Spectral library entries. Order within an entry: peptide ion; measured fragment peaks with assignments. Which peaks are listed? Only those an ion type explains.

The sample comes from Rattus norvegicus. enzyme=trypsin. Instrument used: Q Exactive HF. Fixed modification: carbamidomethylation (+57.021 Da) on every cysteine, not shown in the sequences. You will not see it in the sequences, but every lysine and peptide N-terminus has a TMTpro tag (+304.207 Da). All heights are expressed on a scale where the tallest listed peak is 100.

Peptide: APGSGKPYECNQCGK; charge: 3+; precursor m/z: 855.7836
305.214 59 whole tag
348.257 30 a1+
376.252 100 b1+
451.320 37 y1+
508.340 25 y2+
553.844 20 b6++
668.372 36 y3+
731.437 33 PGSGK internal
748.423 8 b9++
796.430 10 y4+
828.439 8 b10++
910.472 14 y5+
1070.506 16 y6+
1106.683 10 b6+
1199.546 13 y7+
1459.662 61 y9+
2190.094 47 y14+
How sure: 99%

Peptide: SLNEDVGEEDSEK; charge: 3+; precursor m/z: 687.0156
159.076 6 GE-CO internal
187.071 13 GE internal
199.071 3 SE-H2O internal
217.082 2 SE internal
227.066 4 ED-H2O internal
244.093 2 NE internal
245.077 5 ED internal
305.215 9 whole tag
316.114 3 GEE internal
359.120 2 NED internal
392.247 10 b1+
451.320 42 y1+
487.320 2 b2-H2O+
505.331 13 b2+
562.352 6 y2-H2O+
580.363 19 y2+
619.374 20 b3+
649.385 3 y3-H2O+
667.395 23 y3+
720.421 2 a4+
731.389 4 b4-NH3+
748.417 15 b4+
764.411 4 y4-H2O+
782.422 22 y4+
845.432 4 b5-H2O+
846.417 6 b5-NH3+
863.443 100 b5+
893.453 5 y5-H2O+
911.464 11 y5+
934.517 4 a6+
962.512 21 b6+
1019.534 13 b7+
1079.518 4 y7-H2O+
1097.530 8 y7+
1148.584 8 b8+
How sure: 99%